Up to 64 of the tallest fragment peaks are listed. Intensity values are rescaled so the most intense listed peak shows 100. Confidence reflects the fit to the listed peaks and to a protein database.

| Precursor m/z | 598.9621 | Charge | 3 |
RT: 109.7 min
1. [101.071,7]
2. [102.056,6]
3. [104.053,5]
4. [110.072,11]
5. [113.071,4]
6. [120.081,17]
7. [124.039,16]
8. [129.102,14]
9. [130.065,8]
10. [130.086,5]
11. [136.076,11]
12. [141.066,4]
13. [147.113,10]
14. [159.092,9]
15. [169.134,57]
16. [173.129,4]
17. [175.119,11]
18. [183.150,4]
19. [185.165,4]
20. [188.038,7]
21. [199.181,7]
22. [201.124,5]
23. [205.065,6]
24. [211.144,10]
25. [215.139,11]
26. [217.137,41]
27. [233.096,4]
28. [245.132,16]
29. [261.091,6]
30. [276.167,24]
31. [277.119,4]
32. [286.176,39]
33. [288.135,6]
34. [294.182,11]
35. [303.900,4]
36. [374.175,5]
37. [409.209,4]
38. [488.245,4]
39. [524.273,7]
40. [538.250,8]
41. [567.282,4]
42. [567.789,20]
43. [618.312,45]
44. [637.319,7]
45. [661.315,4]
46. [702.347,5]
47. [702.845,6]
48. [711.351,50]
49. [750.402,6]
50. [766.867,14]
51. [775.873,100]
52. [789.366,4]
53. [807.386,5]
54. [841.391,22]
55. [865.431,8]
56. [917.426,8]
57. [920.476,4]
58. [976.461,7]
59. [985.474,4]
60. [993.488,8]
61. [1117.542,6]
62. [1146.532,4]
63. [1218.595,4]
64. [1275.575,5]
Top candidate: LMEWTSLQNMRETR (0.99)
Modified residues: none
Monoisotopic mass: 1793.8553 Da
Error: +5.1 ppm
Bonds covered: 8 of 13
Observed mass: 1793.864 Da
What each peak is: 775.873 y12(2+), 711.351 y11(2+), 618.312 y10(2+), 217.137 a2, 276.167 y2, 841.391 y13(2+), 567.789 y9(2+), 245.132 b2, 766.867 y12-H2O(2+), 175.119 y1, 159.092 immonium W, 917.426 y7-NH3, 101.071 immonium Q, 524.273 y8(2+), 702.845 y11-NH3(2+), 102.056 immonium E, 1117.542 y9-NH3, 261.091 int ME, 288.135 int WT, 104.053 immonium M, 201.124 int SL, 702.347 y11-H2O(2+), 374.175 b3, 173.129 int SL-CO, 789.366 y6-NH3, 233.096 int ME-CO, 1218.595 y10-NH3

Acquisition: Sampled organism(s): Homo sapiens. Recorded for this sample: material: stimulated saliva; extract: LysC and trypsin digest; method: nano-LC C18 reversed phase, Q Exactive HF, top12 DDA HCD. The digest was prepared with trypsin. These are HCD spectra.